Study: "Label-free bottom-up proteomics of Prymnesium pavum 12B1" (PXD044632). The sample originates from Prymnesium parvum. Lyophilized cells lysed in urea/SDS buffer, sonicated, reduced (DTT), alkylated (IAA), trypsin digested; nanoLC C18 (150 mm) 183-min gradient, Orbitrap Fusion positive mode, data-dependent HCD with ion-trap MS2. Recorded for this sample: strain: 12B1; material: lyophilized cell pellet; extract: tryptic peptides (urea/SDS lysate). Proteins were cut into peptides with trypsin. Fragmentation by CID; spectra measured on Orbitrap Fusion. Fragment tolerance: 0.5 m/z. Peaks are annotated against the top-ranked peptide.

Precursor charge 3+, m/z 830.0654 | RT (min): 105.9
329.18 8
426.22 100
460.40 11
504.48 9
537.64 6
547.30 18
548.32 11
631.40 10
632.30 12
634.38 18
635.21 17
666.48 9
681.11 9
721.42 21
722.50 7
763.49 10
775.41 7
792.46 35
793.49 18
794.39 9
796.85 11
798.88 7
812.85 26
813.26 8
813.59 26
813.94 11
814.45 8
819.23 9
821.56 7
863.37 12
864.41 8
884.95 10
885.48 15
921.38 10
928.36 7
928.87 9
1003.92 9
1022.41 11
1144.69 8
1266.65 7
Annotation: 792.46 is y8+; 813.59 is b14++; 721.42 is y7+; 547.30 is y5+; 793.49 is y8+ isotope; 634.38 is y6+; 460.40 is y4+; 631.40 is b6+; 775.41 is y8-NH3+; 722.50 is y7+ isotope
Matches:
#1 LAYVALDFDQEMQTAASSSALEK (fairly confident, 90%)
Modified residues: none | Elemental formula: C108H170N26O39S | Calculated mass: 2487.1839 Da | Error: -3.8 ppm | Matched intensity: 30% | Bond coverage: 7 of 22 | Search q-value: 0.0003 | Neutral mass: 2487.174 Da